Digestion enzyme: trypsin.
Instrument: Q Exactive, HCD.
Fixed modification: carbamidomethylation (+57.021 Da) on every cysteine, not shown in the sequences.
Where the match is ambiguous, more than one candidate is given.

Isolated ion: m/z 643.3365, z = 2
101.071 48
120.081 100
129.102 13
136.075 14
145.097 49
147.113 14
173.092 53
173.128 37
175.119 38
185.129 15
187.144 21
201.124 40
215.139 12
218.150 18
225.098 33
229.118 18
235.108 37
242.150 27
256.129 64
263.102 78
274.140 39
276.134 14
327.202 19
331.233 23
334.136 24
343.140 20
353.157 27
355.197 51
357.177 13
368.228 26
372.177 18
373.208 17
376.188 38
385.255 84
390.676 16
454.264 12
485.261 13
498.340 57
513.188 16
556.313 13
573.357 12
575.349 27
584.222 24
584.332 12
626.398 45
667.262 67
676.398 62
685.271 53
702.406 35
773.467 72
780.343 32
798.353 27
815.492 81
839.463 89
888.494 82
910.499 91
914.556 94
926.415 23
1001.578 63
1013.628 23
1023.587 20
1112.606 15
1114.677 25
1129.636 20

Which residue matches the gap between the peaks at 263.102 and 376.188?
The peaks are 113.086 apart, matching leucine or isoleucine (L/I) with residue mass 113.084.

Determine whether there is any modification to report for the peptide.
Negative.

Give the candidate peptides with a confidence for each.
#1 FDIAYTSVLTR	probable, 90%

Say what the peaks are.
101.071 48 unknown
120.081 100 imm(F)
129.102 13 unknown
136.075 14 imm(Y)
145.097 49 unknown
147.113 14 unknown
173.092 53 unknown
173.128 37 unknown
175.119 38 y1
185.129 15 unknown
187.144 21 unknown
201.124 40 unknown
215.139 12 unknown
218.150 18 unknown
225.098 33 unknown
229.118 18 unknown
235.108 37 a2
242.150 27 unknown
256.129 64 unknown
263.102 78 b2
274.140 39 unknown
276.134 14 unknown
327.202 19 unknown
331.233 23 unknown
334.136 24 unknown
343.140 20 unknown
353.157 27 unknown
355.197 51 unknown
357.177 13 unknown
368.228 26 unknown
372.177 18 unknown
373.208 17 unknown
376.188 38 b3
385.255 84 unknown
390.676 16 unknown
454.264 12 unknown
485.261 13 unknown
498.340 57 unknown
513.188 16 unknown
556.313 13 unknown
573.357 12 unknown
575.349 27 y5
584.222 24 unknown
584.332 12 unknown
626.398 45 unknown
667.262 67 unknown
676.398 62 y6
685.271 53 unknown
702.406 35 unknown
773.467 72 unknown
780.343 32 unknown
798.353 27 unknown
815.492 81 unknown
839.463 89 y7
888.494 82 unknown
910.499 91 y8
914.556 94 unknown
926.415 23 unknown
1001.578 63 unknown
1013.628 23 unknown
1023.587 20 y9
1112.606 15 unknown
1114.677 25 unknown
1129.636 20 unknown

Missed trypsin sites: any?
The peptide contains none.

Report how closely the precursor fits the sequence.
By calculation the m/z is 643.3430, which means an error of -10.1 ppm.